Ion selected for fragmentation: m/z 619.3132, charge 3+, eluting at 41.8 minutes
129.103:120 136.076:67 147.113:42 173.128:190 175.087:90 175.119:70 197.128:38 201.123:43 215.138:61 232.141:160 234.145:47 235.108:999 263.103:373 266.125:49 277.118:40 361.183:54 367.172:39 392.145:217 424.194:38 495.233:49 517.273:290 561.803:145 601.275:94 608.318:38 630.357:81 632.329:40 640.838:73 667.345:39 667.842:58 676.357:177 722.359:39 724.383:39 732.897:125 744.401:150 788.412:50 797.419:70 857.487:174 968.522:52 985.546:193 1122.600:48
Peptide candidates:
* DFELAGTHQLNIGVEGR | 99%
Mods: none | Molecular formula: C80H126N24O27 | Bonds covered: 13 of 16 | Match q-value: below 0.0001 | Source protein: TonB-dependent receptor (MXAN_6044, Q1CZJ4) | Protein positions: 335-351 | Measured neutral mass: 1854.918 Da
Peak labels: 175.12 y1, 232.14 y2, 235.11 a2, 263.10 b2, 266.13 internal HQ, 277.12 internal FE, 361.18 y3, 367.17 internal THQ, 392.15 b3, 424.19 internal GTHQ, 517.27 y5, 561.80 y10++, 630.36 y6, 632.33 y12-NH3++, 640.84 y12++, 667.35 y13-H2O++, 667.84 y13-NH3++, 676.36 y13++, 724.38 y14-NH3++, 732.90 y14++, 744.40 y7, 788.41 y15-H2O++, 797.42 y15++, 857.49 y8, 968.52 y9-NH3, 985.55 y9, 1122.60 y10

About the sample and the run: The sample under study is from Myxococcus xanthus DK 1622. Experimental condition: strain: DK1622 derivative. Proteins were cut into peptides with trypsin. The instrument in this experiment was Q Exactive.